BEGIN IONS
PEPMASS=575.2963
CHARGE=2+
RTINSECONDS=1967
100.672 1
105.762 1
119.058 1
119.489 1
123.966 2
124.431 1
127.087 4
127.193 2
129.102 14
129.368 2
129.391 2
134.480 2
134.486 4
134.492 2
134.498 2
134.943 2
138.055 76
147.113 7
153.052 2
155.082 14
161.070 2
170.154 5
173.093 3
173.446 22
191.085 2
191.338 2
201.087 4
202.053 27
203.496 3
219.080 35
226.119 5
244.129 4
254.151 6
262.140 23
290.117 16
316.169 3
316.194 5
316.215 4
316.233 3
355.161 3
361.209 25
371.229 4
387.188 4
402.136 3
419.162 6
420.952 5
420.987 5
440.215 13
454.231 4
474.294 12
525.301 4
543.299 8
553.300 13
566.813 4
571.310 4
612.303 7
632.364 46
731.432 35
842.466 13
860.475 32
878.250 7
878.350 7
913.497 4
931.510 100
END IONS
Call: AM[Oxidation]AEVGTIVDK
Posterior probability: 0.99
Close rivals: nothing close
Theoretical neutral mass: 1148.5747 Da | Error: +2.9 ppm | Share of listed intensity explained: 63% | Backbone bonds with an ion: 8 of 10 | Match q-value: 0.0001 | Protein: Phosphopantothenoylcysteine decarboxylase (PPCDC, Q96CD2) | Position in protein: 180-190 | Residues whose order the peaks leave open: A1-M2, G6-T7
Fragment matches: 931.510 is y9, 632.364 is y6, 731.432 is y7, 219.080 is b2, 860.475 is y8, 361.209 is y3, 262.140 is y2, 290.117 is b3, 155.082 is b2-CH4SO, 129.102 is y1-H2O, 842.466 is y8-H2O, 474.294 is y4, 543.299 is precursor-CH4SO++, 147.113 is y1, 612.303 is b7-CH4SO, 419.162 is b4, 226.119 is b3-CH4SO, 244.129 is y2-H2O, 201.087 is AE internal, 371.229 is VGTI internal, 454.231 is b5-CH4SO, 913.497 is y9-H2O, 387.188 is EVGT internal, 173.093 is AE-CO internal, 355.161 is b4-CH4SO, 191.085 is a2

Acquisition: Material from Homo sapiens was analysed. The peptides were analyzed without enzymatic digestion. Instrument for these spectra: Orbitrap Fusion.